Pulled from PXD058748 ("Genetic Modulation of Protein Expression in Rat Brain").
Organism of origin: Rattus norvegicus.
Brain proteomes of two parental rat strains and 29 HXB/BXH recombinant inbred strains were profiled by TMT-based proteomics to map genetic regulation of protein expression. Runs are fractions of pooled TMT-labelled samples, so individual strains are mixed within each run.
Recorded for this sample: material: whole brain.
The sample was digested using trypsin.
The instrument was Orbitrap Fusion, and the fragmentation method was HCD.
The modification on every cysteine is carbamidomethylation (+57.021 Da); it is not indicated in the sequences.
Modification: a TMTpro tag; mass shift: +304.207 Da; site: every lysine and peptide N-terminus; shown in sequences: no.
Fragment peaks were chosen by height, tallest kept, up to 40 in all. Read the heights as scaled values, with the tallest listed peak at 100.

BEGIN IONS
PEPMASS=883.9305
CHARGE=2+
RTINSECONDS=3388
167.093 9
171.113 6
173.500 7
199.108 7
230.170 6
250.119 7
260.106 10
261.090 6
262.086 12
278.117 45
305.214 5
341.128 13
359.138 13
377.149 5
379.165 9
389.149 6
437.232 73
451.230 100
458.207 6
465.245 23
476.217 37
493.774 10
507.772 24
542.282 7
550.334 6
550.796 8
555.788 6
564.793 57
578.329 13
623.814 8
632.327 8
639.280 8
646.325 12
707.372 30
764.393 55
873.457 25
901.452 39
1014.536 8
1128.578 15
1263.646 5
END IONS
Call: CIEGHINYPTCV
Confidence in the match: near certain, 99%
Other contenders: none
Theoretical neutral mass: 1765.8452 Da
Mass error: +0.7 ppm
Intensity explained: 65%
Backbone bonds with an ion: 10 of 11
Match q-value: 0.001
Neutral mass: 1765.846 Da
Order taken from the database: C11-V12
Peaks accounted for: 278.117 y2 | 379.165 y3 | 476.217 y4 | 639.280 y5 | 465.245 b1 | 578.329 b2 | 707.372 b3 | 764.393 b4 | 901.452 b5 | 1014.536 b6 | 507.772 b6^2 | 1128.578 b7 | 564.793 b7^2 | 646.325 b8^2 | 260.106 y2-H2O | 458.207 y4-H2O | 555.788 b7-H2O^2 | 550.334 a2 | 873.457 a5 | 171.113 int PT-CO | 199.108 int PT | 262.086 int TC | 341.128 int PTC-H2O | 359.138 int PTC | 305.214 whole tag